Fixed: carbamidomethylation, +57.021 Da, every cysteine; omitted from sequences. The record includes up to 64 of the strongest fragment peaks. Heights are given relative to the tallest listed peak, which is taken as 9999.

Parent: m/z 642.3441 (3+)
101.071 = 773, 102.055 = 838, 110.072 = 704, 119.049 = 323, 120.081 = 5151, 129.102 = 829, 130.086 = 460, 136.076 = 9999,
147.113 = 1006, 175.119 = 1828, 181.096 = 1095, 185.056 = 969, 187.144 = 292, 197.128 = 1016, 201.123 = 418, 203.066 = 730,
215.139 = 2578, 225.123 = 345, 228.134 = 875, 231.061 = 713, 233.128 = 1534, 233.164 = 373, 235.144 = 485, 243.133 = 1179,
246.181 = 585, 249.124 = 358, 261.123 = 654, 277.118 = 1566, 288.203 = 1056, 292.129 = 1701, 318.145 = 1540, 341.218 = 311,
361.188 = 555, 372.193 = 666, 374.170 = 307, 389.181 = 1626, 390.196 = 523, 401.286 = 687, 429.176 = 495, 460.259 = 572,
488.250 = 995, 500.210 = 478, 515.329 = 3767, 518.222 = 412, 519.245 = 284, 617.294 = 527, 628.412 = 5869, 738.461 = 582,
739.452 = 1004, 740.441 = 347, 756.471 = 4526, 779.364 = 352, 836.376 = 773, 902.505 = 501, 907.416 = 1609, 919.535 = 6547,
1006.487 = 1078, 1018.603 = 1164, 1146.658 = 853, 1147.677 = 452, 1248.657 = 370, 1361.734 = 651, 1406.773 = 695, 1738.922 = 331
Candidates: {"ELFEPYGAVYQINILR": "99%"}
Modified residues: none | Formula: C91H137N21O25 | Bonds covered: 12 of 15 | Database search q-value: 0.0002 | Observed mass: 1924.010 Da
Peak labels:
175.12	y1
288.20	y2
401.29	y3
515.33	y4
628.41	y5
756.47	y6
919.54	y7
1018.60	y8
1146.66	y10
1406.77	y12
243.13	b2
519.25	b4
779.36	b6
836.38	b7
907.42	b8
1006.49	b9
902.51	y7-NH3
225.12	b2-H2O
372.19	b3-H2O
102.06	a1
215.14	a2
228.13	internal IN
233.13	internal PY-CO
249.12	internal FE-CO
261.12	internal PY
277.12	internal FE
292.13	internal YQ
318.15	internal PYG
341.22	internal INI
374.17	internal FEP
389.18	internal PYGA
488.25	internal PYGAV
101.07	Imm-Q
120.08	Imm-F
136.08	Imm-Y

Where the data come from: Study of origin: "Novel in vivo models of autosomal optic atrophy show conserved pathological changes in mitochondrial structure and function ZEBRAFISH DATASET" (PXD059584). Organism: Danio rerio. Sample conditions: material: larval heads. The protein sample was treated with trypsin for digestion. MS instrument: Q Exactive. Note that fragments of known charge are reported as if singly charged.